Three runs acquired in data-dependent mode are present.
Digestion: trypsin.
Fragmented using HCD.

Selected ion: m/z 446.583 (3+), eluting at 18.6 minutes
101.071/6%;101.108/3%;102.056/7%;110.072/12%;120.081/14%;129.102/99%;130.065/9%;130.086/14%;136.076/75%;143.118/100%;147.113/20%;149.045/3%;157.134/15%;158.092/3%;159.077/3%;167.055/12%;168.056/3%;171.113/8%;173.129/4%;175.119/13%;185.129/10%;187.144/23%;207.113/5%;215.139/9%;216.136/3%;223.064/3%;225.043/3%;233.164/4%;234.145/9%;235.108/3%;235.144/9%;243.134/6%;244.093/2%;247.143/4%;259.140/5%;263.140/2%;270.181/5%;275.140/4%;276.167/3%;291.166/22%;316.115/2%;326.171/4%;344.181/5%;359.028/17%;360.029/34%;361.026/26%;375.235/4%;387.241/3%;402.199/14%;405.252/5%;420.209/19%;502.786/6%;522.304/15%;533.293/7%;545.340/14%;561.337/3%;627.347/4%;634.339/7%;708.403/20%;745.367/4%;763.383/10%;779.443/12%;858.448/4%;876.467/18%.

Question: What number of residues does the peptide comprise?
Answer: 12 residues long.

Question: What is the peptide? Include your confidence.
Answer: GIYKLETIEGSK, 99%

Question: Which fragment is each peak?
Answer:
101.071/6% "none";101.108/3% "imm. K";102.056/7% "imm. E";110.072/12% "none";120.081/14% "none";129.102/99% "y1-H2O+";130.065/9% "none";130.086/14% "y1-NH3+";136.076/75% "imm. Y";143.118/100% "a2+";147.113/20% "y1+";149.045/3% "none";157.134/15% "none";158.092/3% "none";159.077/3% "none";167.055/12% "none";168.056/3% "none";171.113/8% "b2+";173.129/4% "none";175.119/13% "none";185.129/10% "none";187.144/23% "internal-TI-CO";207.113/5% "none";215.139/9% "internal-TI";216.136/3% "y2-H2O+";223.064/3% "none";225.043/3% "none";233.164/4% "none";234.145/9% "y2+";235.108/3% "none";235.144/9% "none";243.134/6% "internal-LE";244.093/2% "none";247.143/4% "none";259.140/5% "none";263.140/2% "none";270.181/5% "none";275.140/4% "none";276.167/3% "none";291.166/22% "y3+";316.115/2% "none";326.171/4% "internal-LET-H2O";344.181/5% "internal-LET";359.028/17% "none";360.029/34% "none";361.026/26% "none";375.235/4% "none";387.241/3% "none";402.199/14% "y4-H2O+";405.252/5% "internal-IYK";420.209/19% "y4+";502.786/6% "y9++";522.304/15% "none";533.293/7% "y5+";545.340/14% "none";561.337/3% "none";627.347/4% "none";634.339/7% "y6+";708.403/20% "none";745.367/4% "y7-H2O+";763.383/10% "y7+";779.443/12% "none";858.448/4% "none";876.467/18% "y8+".

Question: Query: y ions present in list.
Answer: y1, y2, y3, y4, y5, y6, y7, y8 and y9.

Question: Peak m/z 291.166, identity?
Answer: m/z 291.166, ion y3+, the last 3 residues (GSK), charge 1+.